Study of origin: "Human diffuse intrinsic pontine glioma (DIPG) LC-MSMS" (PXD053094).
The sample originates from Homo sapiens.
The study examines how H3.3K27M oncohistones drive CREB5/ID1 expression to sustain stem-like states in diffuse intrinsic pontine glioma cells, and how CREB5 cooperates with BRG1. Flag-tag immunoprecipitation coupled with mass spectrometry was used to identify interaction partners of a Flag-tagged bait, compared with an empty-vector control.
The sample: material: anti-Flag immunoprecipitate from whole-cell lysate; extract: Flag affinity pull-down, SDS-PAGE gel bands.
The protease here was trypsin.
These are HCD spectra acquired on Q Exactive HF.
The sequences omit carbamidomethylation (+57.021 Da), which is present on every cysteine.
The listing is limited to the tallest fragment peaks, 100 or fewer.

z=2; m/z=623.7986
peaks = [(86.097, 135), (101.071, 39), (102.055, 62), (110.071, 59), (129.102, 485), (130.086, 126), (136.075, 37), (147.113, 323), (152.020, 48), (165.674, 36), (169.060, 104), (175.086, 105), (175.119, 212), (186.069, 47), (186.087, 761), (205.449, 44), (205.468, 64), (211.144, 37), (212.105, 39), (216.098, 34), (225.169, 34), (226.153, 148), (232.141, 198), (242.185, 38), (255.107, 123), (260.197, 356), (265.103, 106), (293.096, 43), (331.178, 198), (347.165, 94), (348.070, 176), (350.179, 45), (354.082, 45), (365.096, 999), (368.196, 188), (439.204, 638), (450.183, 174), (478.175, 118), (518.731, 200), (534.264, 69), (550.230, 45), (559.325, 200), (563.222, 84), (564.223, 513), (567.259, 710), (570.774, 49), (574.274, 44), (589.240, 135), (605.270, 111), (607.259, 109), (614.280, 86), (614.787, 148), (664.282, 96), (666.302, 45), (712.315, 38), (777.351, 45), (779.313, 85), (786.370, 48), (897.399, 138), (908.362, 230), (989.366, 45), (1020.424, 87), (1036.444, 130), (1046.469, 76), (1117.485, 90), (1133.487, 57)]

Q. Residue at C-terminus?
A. Residue: arginine (R).

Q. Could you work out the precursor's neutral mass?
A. The expression (m/z − 1.00728) × 2 evaluates to 1245.583 Da.

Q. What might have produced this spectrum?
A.
1. IPKEDGESTDR (99%)

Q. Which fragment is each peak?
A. {"immonium L/I": 86.097, "immonium E": 102.055, "y1": 175.119, "b2": 211.144, "y9^2+": 518.731, "y10^2+": 567.259, "y5": 607.259, "parent-18^2+": 614.787, "y6": 664.282, "y7": 779.313, "y8": 908.362, "y9": 1036.444, "y10": 1133.487}